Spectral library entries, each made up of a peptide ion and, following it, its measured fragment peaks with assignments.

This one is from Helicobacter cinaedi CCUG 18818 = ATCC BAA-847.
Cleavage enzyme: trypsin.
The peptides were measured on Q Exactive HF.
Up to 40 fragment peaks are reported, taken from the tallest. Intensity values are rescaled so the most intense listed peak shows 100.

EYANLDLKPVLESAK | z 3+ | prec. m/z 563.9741
129.1024 68 y1-H2O
130.0866 8 y1-NH3
136.0758 42 Imm-Y
141.0659 6
147.1127 13 y1
169.1334 7 int(PV-CO)
173.0557 8
186.0874 18 int(AN)
197.1282 6 int(PV)
200.1392 21 y2-H2O
202.0865 8
218.1510 6 y2
228.1346 12 int(NL)
242.1871 8 int(LK)
247.1077 56
254.1494 6
265.1185 26 a2
275.1026 8 b2-H2O
305.1818 19 y3
343.1608 9 int(NLD)
346.1402 8 b3-H2O
372.2171 9 y7 2+
397.1729 8
414.1967 6 int(ANLD)
415.1583 8
422.2578 7
434.2255 10 y4
436.2653 6 y8 2+
439.2585 7 int(PVLE)
486.3042 8
547.3089 18 y5
646.3726 7 y6
663.8839 6 y12 2+
699.4039 10 y13 2+
725.4247 7 y7-H2O
743.4301 100 y7
843.5092 9
871.5227 15 y8
984.6137 8 y9
1099.6360 7 y10
Match probability: 99%

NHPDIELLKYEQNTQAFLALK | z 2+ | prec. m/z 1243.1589
129.1022 11 y1-H2O
147.1127 10 y1
213.0869 9 int(PD)
224.1141 10 a2
235.0824 47 b2-NH3
252.1089 100 b2
260.1965 10 y2
326.1735 8 int(PDI)
331.2344 20 y3
332.1970 8 int(AFL)
444.3177 19 y4
455.2137 17 int(PDIE)
464.1879 15 b4
549.2761 8 a5
557.2942 8
568.2980 21 int(PDIEL)
577.2742 14 b5
591.3868 15 y5
642.3843 10
653.3840 7
662.4266 11 y6
670.3773 17
681.3806 14 int(PDIELL)
689.2859 8 b6-NH3
706.3149 21 b6
802.3768 8 b7-NH3
819.3984 27 b7
904.4821 8 a8
915.4595 8 b8-NH3
932.4826 33 b8
1060.5812 9 b9
1098.4302 7
1117.6089 27 y19 2+
1223.6167 9
1234.6479 15 precursor-NH3 2+
1262.6736 11 y11
1425.7365 24 y12
1553.8346 22 y13
1666.9104 11 y14
1815.8033 12
Match probability: 99%

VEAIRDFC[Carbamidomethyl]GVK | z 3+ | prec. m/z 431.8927
102.0554 15 Imm-E
110.0717 45
120.0811 100 Imm-F
129.1024 79 y1-H2O
130.0865 66 y1-NH3
138.0554 22
147.1129 71 y1
155.0809 12
157.1336 12
175.1189 16
187.1447 11
191.1173 15
201.1234 72 a2
204.1340 10
229.1180 21 b2
274.1874 22
303.2030 17 y3
319.1616 15
463.2340 12 y4
533.2797 91 y9 2+
550.3003 14
567.2888 13
585.3008 16
586.8140 12
588.7946 17 y10-H2O 2+
597.8004 81 y10 2+
610.2941 11
687.3605 26
749.3703 14
792.3773 13
820.3787 56
824.4183 22
825.4197 23
864.4041 17 y7-NH3
891.4512 42
919.4441 18
921.4202 16
949.4196 62
1020.4932 46 a9
1048.4886 24 b9
Match probability: 99%